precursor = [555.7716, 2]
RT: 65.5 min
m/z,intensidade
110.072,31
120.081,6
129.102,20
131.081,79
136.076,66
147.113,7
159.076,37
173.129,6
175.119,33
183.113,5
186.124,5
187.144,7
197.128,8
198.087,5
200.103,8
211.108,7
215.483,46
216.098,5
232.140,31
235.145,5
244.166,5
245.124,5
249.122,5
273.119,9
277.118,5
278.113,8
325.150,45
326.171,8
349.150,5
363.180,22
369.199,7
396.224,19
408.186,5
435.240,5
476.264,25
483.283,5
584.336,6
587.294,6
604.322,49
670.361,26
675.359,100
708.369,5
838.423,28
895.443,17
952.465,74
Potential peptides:
#1 SAGGYAQIMGR [99%]
Elemental formula: C46H75N15O15S; Calculated monoisotopic mass: 1109.5288 Da; Precursor mass error: -0.1 ppm; Matched intensity: 67%; Backbone bonds with an ion: 9 of 10; Order taken from the database: S1-A2
Matched peaks: 675.359 [y6], 131.081 [a2], 952.465 [y9], 136.076 [Imm-Y], 604.322 [y5], 159.076 [b2], 175.119 [y1], 232.140 [y2], 838.423 [y7], 476.264 [y4], 363.180 [y3], 895.443 [y8], 273.119 [b4], 200.103 [internal AQ], 278.113 [internal GGY], 587.294 [y5-NH3], 216.098 [b3], 245.124 [a4], 349.150 [internal AGGY], 198.087 [b3-H2O]

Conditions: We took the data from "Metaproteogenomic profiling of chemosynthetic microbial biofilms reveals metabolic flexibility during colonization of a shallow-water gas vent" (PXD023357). Sample details: organism: microbial mat metagenome (Epsilon- and Gammaproteobacteria); material: filamentous microbial biofilm; setting: shallow-water marine gas vent, about 3 m depth; extract: total protein, Laemmli buffer and urea, in-gel trypsin digest; method: label-free nanoLC-MS/MS, C18, Q Exactive HF, data-dependent acquisition. The proteins were cleaved with trypsin.